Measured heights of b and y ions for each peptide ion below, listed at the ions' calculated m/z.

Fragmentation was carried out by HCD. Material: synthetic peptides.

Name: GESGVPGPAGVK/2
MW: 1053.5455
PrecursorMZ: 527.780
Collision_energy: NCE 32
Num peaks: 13
147.1128 4 y1
187.0713 13 b2
274.1034 6 b3
303.2027 2 y3
313.1870 10 y7(2+)
331.1248 6 b4
430.1932 6 b5
471.2926 6 y5
528.3140 6 y6
625.3668 100 y7
724.4352 2 y8
781.4567 3 y9
868.4887 7 y10

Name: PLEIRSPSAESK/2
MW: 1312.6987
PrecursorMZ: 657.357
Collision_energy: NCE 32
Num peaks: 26
147.1128 38 y1
211.1441 29 b2
234.1448 100 y2
340.1867 25 b3
363.1874 9 y3
434.2245 6 y4
440.7480 6 b8(2+)
453.2708 4 b4
476.2665 6 b9(2+)
487.7669 12 y9(2+)
521.2566 2 y5
540.7878 19 b10(2+)
552.2882 11 y10(2+)
584.3038 10 b11(2+)
608.8303 20 y11(2+)
618.3093 8 y6
696.4039 9 b6
705.3414 7 y7
861.4424 9 y8
880.4887 7 b8
951.5258 20 b9
974.5266 19 y9
1080.5684 86 b10
1103.5691 31 y10
1167.6005 17 b11
1216.6532 18 y11

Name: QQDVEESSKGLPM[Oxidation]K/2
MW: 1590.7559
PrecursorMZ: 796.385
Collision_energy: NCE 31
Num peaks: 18
147.1128 10 y1
257.1244 14 b2
294.1482 5 y2
372.1514 9 b3
391.2010 100 y3
561.3065 12 y5
610.8132 8 y11(2+)
668.3267 5 y12(2+)
689.4014 4 y6
723.3325 8 b13(2+)
732.3560 11 y13(2+)
776.4335 9 y7
863.4655 22 y8
992.5081 21 y9
1121.5507 35 y10
1201.5696 10 b11
1220.6191 11 y11
1335.6461 13 y12

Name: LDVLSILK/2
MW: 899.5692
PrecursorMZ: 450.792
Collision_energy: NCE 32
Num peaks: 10
147.1128 20 y1
229.1183 79 b2
260.1969 71 y2
328.1867 29 b3
373.2809 32 y3
460.3130 66 y4
528.3028 10 b5
573.3970 67 y5
672.4655 87 y6
787.4924 100 y7

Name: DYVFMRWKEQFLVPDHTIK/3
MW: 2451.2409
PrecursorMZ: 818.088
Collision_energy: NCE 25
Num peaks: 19
147.1128 13 y1
260.1969 13 y2
279.0975 40 b2
361.2445 13 y3
378.1660 20 b3
498.3035 33 y4
628.3000 7 b9(2+)
692.3293 20 b10(2+)
710.3832 100 y6
765.8635 13 b11(2+)
809.4516 80 y7
822.4056 20 b12(2+)
871.9398 33 b13(2+)
922.5356 20 y8
977.9797 20 b15(2+)
998.4553 13 b7
1038.0483 13 y16(2+)
1069.6040 13 y9
1087.5826 13 y17(2+)

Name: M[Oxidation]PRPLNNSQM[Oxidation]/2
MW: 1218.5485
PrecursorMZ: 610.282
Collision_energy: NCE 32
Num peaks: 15
166.0532 100 y1
294.1118 16 y2
363.1918 11 b6(2+)
381.1439 8 y3
401.1966 25 b3
420.2133 21 b7(2+)
463.7293 21 b8(2+)
495.1868 3 y4
609.2297 3 y5
611.3334 29 b5
725.3763 47 b6
819.3665 5 y7
839.4193 46 b7
926.4512 47 b8
1054.5099 41 b9

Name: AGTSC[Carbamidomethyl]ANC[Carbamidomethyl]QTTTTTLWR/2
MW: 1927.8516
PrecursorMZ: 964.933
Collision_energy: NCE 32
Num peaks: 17
129.0659 3 b2
175.1190 37 y1
230.1135 10 b3
361.1983 43 y2
474.2823 24 y3
548.2133 8 b6
575.3300 33 y4
676.3777 39 y5
777.4254 53 y6
822.2869 8 b8
878.4730 56 y7
979.5208 100 y8
1107.5793 68 y9
1267.6100 76 y10
1381.6528 78 y11
1452.6899 45 y12
1612.7206 18 y13

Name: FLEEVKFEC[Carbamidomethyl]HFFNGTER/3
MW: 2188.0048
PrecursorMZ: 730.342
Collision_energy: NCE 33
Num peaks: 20
175.1190 66 y1
261.1598 54 b2
390.2024 10 b3
405.2092 10 y3
462.2307 18 y4
519.2449 11 b4
576.2736 42 y5
722.3091 27 y11(2+)
723.3420 100 y6
786.3566 72 y12(2+)
835.8908 53 y13(2+)
870.4105 83 y7
900.4121 32 y14(2+)
964.9334 54 y15(2+)
1007.4694 29 y8
1021.4755 10 y16(2+)
1167.5000 20 y9
1182.5499 11 b9
1296.5426 24 y10
1443.6110 11 y11

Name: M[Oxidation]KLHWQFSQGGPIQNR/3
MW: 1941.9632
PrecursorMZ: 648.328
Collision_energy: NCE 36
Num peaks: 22
175.1190 19 y1
276.1376 11 b2
289.1619 10 y2
314.1823 19 y5(2+)
342.6930 5 y6(2+)
371.2037 4 y7(2+)
389.2217 5 b3
417.2205 36 y3
420.7129 9 b6(2+)
494.2471 4 b7(2+)
526.2806 12 b4
530.3045 11 y4
537.7631 4 b8(2+)
627.3573 42 y5
684.3787 39 y6
709.3522 4 y12(2+)
712.3599 6 b5
741.4002 100 y7
840.4185 11 b6
869.4588 29 y8
956.4908 76 y9
1103.5592 17 y10

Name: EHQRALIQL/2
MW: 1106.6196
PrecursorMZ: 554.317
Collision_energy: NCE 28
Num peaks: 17
132.1019 7 y1
260.1605 38 y2
267.1088 28 b2
311.6564 6 b5(2+)
368.1985 30 b6(2+)
373.2445 9 y3
395.1674 5 b3
424.7405 34 b7(2+)
488.7698 80 b8(2+)
489.7958 19 y8(2+)
551.2685 4 b4
622.3056 6 b5
713.4669 11 y6
735.3896 43 b6
841.5254 36 y7
848.4737 100 b7
976.5323 11 b8

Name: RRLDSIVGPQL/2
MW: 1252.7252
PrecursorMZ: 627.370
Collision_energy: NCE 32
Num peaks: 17
132.1019 21 y1
260.1605 7 y2
313.2095 9 b2
314.6799 7 b5(2+)
357.2133 55 y3
371.2219 11 b6(2+)
414.2347 57 y4
420.7561 19 b7(2+)
449.2669 15 b8(2+)
497.7932 20 b9(2+)
513.3031 32 y5
541.3205 88 b4
561.8226 100 b10(2+)
713.4192 26 y7
741.4366 13 b6
840.5050 33 b7
897.5265 19 b8

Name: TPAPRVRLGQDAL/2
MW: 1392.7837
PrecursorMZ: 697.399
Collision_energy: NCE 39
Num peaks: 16
132.1019 14 y1
199.1077 48 b2
203.1390 12 y2
270.1448 23 b3
389.7378 8 b7(2+)
474.7905 7 b9(2+)
523.2987 5 b5
538.8198 19 b10(2+)
562.8304 20 y10(2+)
596.3333 100 b11(2+)
598.3489 8 y11(2+)
631.8518 6 b12(2+)
646.8753 30 y12(2+)
772.4312 9 y7
871.4996 14 y8
1124.6534 4 y10

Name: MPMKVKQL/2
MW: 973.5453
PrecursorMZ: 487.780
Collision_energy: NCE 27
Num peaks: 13
132.1019 3 y1
229.1005 9 b2
260.1605 6 y2
360.1410 6 b3
373.7333 7 y6(2+)
388.2554 6 y3
422.2597 100 y7(2+)
487.3239 10 y4
587.3044 9 b5
615.4188 9 y5
715.3994 10 b6
746.4593 22 y6
843.5121 51 y7